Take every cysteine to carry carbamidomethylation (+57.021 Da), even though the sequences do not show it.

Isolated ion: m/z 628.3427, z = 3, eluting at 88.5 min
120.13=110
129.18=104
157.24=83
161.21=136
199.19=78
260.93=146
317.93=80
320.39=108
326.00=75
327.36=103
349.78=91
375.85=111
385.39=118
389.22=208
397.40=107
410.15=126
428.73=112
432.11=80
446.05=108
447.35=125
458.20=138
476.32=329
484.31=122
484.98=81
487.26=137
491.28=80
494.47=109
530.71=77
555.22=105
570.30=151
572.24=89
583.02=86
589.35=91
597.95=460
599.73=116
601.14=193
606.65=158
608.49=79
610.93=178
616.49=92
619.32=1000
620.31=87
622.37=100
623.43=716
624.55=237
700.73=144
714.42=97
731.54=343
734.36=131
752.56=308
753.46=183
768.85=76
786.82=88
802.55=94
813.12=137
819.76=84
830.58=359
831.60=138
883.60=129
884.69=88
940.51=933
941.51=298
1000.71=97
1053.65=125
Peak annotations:
476.32 → y4
623.43 → y5
752.56 → y6
883.60 → y7
940.51 → y8
1053.65 → y9
731.54 → b6
830.58 → b7
1000.71 → b9
157.24 → y1-H2O
734.36 → y6-H2O
484.31 → b4-H2O
714.42 → b6-NH3
389.22 → y3 or b3
120.13 → imm(F)
624.55 → y5 iso1
753.46 → y6 iso1
831.60 → b7 iso1
884.69 → y7 iso1
941.51 → y8 iso1
Sequence: KIFLDNVLGMEFSTIR, probability 99%
Modifications: none
Molecular formula: C86H139N21O24S
Precursor mass error: +2.1 ppm
Matched intensity: 45%
Order not shown by the fragments: K1-N6, S13-R16

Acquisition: Species of origin: Methylorubrum extorquens PA1. The sample: strain: PA1; material: bacterial cells; setting: in planta (Arabidopsis thaliana phyllosphere). Peptides were generated by digestion with trypsin. Spectra were acquired by HCD fragmentation; the instrument was Orbitrap Fusion. Fragment m/z values are accurate only to about 0.5.